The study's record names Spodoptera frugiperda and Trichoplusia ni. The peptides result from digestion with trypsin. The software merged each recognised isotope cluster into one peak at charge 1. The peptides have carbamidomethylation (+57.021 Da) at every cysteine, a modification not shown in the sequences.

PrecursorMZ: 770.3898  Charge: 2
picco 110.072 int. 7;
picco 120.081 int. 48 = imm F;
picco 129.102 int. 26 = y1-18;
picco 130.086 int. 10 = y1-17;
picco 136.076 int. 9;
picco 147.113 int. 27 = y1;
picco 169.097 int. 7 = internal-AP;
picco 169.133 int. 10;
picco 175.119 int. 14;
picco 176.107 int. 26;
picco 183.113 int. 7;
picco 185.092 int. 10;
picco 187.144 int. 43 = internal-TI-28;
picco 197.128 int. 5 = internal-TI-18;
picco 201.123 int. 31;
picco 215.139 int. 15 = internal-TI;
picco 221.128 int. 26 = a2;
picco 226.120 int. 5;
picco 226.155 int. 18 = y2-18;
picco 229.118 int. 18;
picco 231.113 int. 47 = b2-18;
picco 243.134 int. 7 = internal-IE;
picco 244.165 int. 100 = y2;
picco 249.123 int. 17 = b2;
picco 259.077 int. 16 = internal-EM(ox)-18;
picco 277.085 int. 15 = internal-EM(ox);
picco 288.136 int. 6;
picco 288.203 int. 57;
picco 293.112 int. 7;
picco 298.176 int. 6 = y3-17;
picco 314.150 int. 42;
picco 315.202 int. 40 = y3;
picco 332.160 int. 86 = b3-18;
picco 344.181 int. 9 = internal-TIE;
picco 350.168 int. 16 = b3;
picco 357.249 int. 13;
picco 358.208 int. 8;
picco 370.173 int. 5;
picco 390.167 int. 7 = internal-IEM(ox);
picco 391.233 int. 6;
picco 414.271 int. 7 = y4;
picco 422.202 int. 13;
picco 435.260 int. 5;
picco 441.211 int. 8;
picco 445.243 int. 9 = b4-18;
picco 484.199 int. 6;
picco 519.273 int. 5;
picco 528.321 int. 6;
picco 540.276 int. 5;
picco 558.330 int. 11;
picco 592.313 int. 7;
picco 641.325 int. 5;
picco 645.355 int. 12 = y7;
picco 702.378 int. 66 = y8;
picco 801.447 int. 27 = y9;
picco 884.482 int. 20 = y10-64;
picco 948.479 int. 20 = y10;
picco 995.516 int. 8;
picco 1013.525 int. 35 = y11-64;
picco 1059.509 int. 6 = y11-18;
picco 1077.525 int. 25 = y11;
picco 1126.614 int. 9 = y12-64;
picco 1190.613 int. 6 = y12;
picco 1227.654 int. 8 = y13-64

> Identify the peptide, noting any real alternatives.
FTTIEM(ox)VGSGSVAPK
Confidence in the match: 0.99

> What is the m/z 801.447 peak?
The peak at m/z 801.447 is the ion y9, which here means the last 9 residues (VGSGSVAPK), charge 1+.

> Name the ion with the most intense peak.
Peak at m/z 244.165, assigned y2: the last 2 residues (PK), charge 1+.

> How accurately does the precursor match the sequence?
Calc. m/z 770.3898, error 0.0 ppm.